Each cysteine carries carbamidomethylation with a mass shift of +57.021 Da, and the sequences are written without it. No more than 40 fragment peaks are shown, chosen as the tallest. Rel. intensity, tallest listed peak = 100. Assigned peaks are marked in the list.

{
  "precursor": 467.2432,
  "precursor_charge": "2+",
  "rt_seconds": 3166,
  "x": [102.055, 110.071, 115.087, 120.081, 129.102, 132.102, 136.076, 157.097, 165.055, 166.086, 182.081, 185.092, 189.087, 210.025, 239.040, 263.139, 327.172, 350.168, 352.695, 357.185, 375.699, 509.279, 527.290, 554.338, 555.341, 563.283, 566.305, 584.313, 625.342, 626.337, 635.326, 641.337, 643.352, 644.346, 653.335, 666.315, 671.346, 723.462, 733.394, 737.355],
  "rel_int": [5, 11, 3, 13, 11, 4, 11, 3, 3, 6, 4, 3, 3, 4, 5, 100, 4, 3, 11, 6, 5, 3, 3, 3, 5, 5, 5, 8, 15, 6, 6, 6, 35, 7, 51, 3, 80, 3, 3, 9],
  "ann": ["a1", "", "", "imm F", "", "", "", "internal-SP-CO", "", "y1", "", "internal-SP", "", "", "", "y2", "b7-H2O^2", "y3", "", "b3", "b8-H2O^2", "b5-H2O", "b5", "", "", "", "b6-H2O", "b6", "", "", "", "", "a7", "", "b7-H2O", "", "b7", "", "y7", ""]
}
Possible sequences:
- EARLGGSPF [99%]
Molecular formula: C41H64N12O13
Calculated monoisotopic mass: 932.4716 Da
Bond coverage: 6 of 8
From protein: Cytoplasmic dynein 1 heavy chain 1 (DYNC1H1, Q14204)
Location: 1897-1905
Observed mass: 932.472 Da
Order taken from the database: E1-A2, L4-G5

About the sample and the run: Sample origin: Homo sapiens. Recorded for this sample: material: prefrontal cortex, sarkosyl-insoluble filament extract; clinical group: FTLD-TDP type C; extract: sarkosyl-insoluble, chymotrypsin digest; fraction: 2. The digesting enzyme was chymotrypsin. Spectra were acquired by HCD fragmentation; the instrument was Q Exactive Plus.